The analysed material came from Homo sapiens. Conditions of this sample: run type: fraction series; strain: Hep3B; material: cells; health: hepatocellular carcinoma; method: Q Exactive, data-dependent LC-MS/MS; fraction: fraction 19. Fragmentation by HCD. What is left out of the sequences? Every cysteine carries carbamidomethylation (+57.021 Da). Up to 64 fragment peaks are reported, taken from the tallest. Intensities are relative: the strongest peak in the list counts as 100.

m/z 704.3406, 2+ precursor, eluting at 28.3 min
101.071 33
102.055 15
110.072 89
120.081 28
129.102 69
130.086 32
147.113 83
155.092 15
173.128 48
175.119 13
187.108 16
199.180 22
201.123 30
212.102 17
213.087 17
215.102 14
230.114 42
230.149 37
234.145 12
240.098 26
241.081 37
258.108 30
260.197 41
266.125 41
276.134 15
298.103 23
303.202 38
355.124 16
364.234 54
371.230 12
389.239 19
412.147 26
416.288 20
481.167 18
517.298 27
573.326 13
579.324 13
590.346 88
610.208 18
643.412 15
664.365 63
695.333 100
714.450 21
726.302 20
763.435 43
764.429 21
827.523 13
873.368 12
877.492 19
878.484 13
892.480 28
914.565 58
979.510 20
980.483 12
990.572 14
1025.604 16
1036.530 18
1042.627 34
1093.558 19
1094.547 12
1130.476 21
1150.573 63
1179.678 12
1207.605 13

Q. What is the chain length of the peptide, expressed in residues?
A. 13 residues.

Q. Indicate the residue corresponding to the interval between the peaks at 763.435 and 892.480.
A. Gap of 129.045 observed, consistent with residue mass 129.043 for glutamate (E).

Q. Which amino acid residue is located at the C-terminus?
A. Lysine, symbol K.

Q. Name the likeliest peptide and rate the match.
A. QEGGGSEVFQELK (0.99)

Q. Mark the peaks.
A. 101.07 is a1 | 102.06 is imm(E) | 120.08 is imm(F) | 129.10 is y1-H2O | 130.09 is y1-NH3 | 147.11 is y1 | 230.11 is a2 | 240.10 is b2-H2O | 241.08 is b2-NH3 | 258.11 is b2 | 260.20 is y2 | 276.13 is internal-FQ | 298.10 is b3-NH3 | 355.12 is b4-NH3 | 371.23 is y3-H2O | 389.24 is y3 | 412.15 is b5-NH3 | 517.30 is y4 | 664.37 is y5 | 695.33 is p-H2O++ | 726.30 is b8-H2O | 763.44 is y6 | 873.37 is b9-H2O | 892.48 is y7 | 979.51 is y8 | 1036.53 is y9 | 1093.56 is y10 | 1130.48 is b11-H2O | 1150.57 is y11
Further peaks fit a co-eluting peptide: LIHQSLAGGIIGVK/2 at m/z 703.43, with 303.20 is y3 | 364.23 is b3 | 416.29 is y4 | 579.32 is b5 | 643.41 is y7 | 714.45 is y8 | 877.49 is b9 | 914.57 is y10 | 990.57 is b10 | 1042.63 is y11 | 1179.68 is y12